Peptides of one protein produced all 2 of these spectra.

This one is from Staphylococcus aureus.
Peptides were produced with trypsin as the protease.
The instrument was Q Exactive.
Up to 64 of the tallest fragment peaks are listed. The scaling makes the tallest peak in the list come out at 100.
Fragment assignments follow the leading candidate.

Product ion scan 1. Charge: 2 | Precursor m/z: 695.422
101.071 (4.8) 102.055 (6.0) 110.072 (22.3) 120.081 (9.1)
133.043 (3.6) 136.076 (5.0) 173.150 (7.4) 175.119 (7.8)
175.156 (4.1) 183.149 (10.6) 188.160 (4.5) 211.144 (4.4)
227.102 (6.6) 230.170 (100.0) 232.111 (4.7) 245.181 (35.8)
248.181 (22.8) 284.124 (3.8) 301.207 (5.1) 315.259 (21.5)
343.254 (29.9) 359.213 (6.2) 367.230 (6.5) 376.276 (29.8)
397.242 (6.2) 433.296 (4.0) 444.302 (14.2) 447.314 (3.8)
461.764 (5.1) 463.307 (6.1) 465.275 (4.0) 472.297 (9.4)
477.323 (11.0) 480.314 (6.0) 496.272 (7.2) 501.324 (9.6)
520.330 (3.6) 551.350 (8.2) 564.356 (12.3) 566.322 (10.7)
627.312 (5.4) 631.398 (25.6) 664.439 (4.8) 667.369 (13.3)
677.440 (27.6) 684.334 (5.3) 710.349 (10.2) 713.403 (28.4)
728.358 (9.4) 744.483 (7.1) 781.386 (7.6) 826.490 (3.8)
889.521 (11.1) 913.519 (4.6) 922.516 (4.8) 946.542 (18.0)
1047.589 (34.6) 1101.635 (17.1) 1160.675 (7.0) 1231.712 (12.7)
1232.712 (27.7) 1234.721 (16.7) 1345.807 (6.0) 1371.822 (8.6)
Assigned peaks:
cleaved tag	230.170
a1	315.259
b1	343.254
y1	376.276
b2	444.302
y2	477.323
b3	501.324
y3	564.356
y4	677.440
b5	713.403
b6	826.490
y6	889.521
b7	913.519
y7	946.542
y8	1047.589
Proposed sequence: (+229.16)-ITGPDLSTK(+229.16) (99%)

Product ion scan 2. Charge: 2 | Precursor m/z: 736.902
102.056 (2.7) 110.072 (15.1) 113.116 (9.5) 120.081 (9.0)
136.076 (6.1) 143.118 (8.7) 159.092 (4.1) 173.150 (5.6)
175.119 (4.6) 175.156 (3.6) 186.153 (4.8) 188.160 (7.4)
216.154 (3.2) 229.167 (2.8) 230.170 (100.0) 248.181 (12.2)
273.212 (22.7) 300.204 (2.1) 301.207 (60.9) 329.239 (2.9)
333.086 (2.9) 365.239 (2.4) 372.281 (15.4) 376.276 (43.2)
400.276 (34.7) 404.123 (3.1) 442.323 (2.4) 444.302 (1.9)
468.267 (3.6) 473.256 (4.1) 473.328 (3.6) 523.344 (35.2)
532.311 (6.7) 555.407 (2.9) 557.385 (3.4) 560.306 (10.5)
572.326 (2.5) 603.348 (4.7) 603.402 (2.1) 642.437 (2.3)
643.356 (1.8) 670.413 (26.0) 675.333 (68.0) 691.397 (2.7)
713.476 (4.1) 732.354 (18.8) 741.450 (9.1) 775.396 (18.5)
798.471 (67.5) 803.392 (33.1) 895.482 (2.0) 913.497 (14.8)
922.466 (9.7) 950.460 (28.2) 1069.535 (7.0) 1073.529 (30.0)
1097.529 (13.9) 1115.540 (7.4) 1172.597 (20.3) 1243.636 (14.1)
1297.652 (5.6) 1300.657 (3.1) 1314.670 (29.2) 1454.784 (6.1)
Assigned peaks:
imm F	120.081
cleaved tag	230.170
a1	273.212
b1	301.207
int. C(+57.02)DG	333.086
a2	372.281
y1	376.276
b2	400.276
int. C(+57.02)DGA	404.123
y2	523.344
a3	532.311
b3	560.306
y3	670.413
b4	675.333
b5	732.354
y4	741.450
a6	775.396
y5	798.471
b6	803.392
y6-H2O	895.482
y6	913.497
a7	922.466
b7	950.460
a8	1069.535
y7	1073.529
b8	1097.529
y8	1172.597
Proposed sequence: (+229.16)-AVC(+57.02)DGAFFK(+229.16) (99%)

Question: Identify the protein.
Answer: Thioredoxin reductase (trxB, P66010).

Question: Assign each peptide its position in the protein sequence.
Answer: ITGPDLSTK (58-66), AVCDGAFFK (135-143).

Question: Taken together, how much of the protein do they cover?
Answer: Of 311 residues, they cover 18 (6%).